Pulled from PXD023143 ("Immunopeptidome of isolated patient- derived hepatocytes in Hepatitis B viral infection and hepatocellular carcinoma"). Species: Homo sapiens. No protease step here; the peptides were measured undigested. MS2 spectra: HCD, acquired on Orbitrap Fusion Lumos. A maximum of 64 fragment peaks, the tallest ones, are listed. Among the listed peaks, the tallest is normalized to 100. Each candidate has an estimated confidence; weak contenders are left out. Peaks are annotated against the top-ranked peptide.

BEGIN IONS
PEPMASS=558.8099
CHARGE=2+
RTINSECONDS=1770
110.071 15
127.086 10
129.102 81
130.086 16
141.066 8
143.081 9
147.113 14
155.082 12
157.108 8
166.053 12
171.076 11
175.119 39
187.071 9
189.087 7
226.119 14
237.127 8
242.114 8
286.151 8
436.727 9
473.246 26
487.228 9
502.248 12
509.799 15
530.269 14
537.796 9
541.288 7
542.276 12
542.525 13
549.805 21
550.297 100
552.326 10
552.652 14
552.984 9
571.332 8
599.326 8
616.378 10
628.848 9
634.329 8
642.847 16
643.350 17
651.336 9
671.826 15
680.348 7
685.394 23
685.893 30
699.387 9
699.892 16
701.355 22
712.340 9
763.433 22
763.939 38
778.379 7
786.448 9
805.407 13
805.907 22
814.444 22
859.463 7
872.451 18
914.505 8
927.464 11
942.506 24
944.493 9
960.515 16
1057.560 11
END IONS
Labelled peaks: 175.119 (y(1)), 616.378 (y(5)), 859.463 (y(7)), 960.515 (y(8)), 701.355 (b(6)), 814.444 (b(7)), 942.506 (b(8)), 157.108 (y(1)-H2O), 286.151 (y(2)-NH3), 786.448 (a(7)), 914.505 (a(8)), 549.805 (precursor-H2O^2+), 550.297 (precursor-NH3^2+)
Shortlist:
1. RTNESLIQR | 99%
Mods: none; Theoretical neutral mass: 1115.6047 Da; Cleavages seen: 6 of 8; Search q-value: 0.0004; Source protein: Spindle and centriole-associated protein 1 (SPICE1, Q8N0Z3); Protein's organism: Homo sapiens; Precursor neutral mass: 1115.605 Da